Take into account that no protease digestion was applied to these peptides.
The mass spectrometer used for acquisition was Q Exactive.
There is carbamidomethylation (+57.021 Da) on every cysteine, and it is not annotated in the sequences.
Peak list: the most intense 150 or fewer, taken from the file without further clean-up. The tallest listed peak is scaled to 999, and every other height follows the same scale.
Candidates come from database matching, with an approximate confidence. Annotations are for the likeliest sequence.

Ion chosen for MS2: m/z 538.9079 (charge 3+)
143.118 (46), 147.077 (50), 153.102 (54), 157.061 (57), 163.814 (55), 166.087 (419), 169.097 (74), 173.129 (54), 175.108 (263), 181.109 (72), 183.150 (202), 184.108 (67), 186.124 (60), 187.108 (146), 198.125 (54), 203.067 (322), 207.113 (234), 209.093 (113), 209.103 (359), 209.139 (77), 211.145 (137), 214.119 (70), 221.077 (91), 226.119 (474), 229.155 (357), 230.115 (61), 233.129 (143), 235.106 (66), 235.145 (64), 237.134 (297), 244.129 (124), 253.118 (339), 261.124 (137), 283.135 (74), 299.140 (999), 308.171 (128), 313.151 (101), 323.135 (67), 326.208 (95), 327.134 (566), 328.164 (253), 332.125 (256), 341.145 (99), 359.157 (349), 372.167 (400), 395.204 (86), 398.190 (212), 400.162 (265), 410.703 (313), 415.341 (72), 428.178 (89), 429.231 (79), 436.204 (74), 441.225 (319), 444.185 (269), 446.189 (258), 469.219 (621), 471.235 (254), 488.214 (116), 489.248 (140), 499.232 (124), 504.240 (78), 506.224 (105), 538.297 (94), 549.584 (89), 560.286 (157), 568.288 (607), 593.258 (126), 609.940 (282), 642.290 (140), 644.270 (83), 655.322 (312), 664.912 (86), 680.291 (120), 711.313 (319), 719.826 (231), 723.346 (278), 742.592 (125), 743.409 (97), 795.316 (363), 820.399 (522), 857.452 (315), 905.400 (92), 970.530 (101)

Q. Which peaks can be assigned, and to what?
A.
166.087,y_1 +F
253.118,y_2 +S
489.248,y_4 +HV
560.286,y_5 +A
723.346,y_6 +Y
820.399,y_7 +P
410.703,y_7 2+
244.129,b_2 +DK
359.157,b_3 +D
446.189,b_4 +S
593.258,b_5 +F
680.291,b_6 +S
795.316,b_7 +D
235.106,y_2-H2O
471.235,y_4-H2O
226.119,b_2-H2O
341.145,b_3-H2O
428.178,b_4-H2O
308.171,int(AHV)
372.167,int(YAH)
395.204,int(AHVS)
469.219,int(PYAH)
568.288,int(PYAHV)
655.322,int(PYAHVS)

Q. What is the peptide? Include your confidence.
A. DKDSFSDPYAHVSF 99%

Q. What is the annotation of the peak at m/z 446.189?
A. The peak at m/z 446.189 is b_4: the first 4 residues (DKDS), charge 1+.

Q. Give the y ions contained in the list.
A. y1, y2, y4, y5, y6 and y7.

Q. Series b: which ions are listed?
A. b2, b3, b4, b5, b6 and b7.